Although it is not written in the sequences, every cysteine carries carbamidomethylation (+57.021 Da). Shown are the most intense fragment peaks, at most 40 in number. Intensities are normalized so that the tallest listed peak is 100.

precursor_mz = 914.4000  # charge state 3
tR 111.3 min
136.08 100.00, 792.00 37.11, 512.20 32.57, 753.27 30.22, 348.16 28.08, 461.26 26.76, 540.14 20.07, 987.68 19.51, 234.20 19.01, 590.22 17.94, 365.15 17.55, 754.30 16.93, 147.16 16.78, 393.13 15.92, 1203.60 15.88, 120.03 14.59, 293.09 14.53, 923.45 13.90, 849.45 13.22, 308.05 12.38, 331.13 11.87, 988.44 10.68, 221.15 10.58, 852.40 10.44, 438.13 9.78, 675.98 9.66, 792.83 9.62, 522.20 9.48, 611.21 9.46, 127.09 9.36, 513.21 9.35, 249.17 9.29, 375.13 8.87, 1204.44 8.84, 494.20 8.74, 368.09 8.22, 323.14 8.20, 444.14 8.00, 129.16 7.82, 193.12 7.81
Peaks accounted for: y1 (147.16), y2 (234.20), y3 (348.16), y4 (461.26), y5 (590.22), y6 (753.27), y7 (852.40), y8 (923.45), y14^2 (792.00), y15^2 (849.45), y17^2 (987.68), y21^2 (1203.60), b4 (393.13), b5 (540.14), y1-H2O (129.16), y3-NH3 (331.13), y4-NH3 (444.14), b4-H2O (375.13), b5-H2O (522.20), a3 (308.05), a4 (365.15), a5 (512.20), a6 (611.21), F immonium (120.03), Y immonium (136.08), y6 iso1 (754.30)
Top hit: N(+0.98)GYGFVEFEDSRDADDAVYELNSK
Confidence: good
Modifications: deamidation on N1
Molecular formula: C119H169N29O46
Matched intensity: 80%
Bond coverage: 14 of 23
Protein match: Serine/arginine-rich splicing factor 6 (Srsf6, Q3TWW8)
Location: 35-58
Observed mass: 2740.178 Da

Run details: Source species: Mus musculus. The study asks how the piRNA-guided protein MIWI2 directs de novo DNA methylation of young transposable elements in male foetal germ cells. Anti-HA affinity purifications from foetal testes of mice carrying HA-tagged SPOCD1 were compared with the same purification from wild-type testes to find SPOCD1-associated proteins, with lysates treated with benzonase. Conditions of this sample: material: foetal testis; time: embryonic day 16.5; genotype: Spocd1 HA-tagged (Spocd1HA/+); treatment: benzonase; extract: anti-HA immunoprecipitation. For digestion, trypsin was used. Instrument and fragmentation method: Orbitrap Fusion Lumos, HCD. Fragment masses are of low resolution, good to about 0.5 m/z.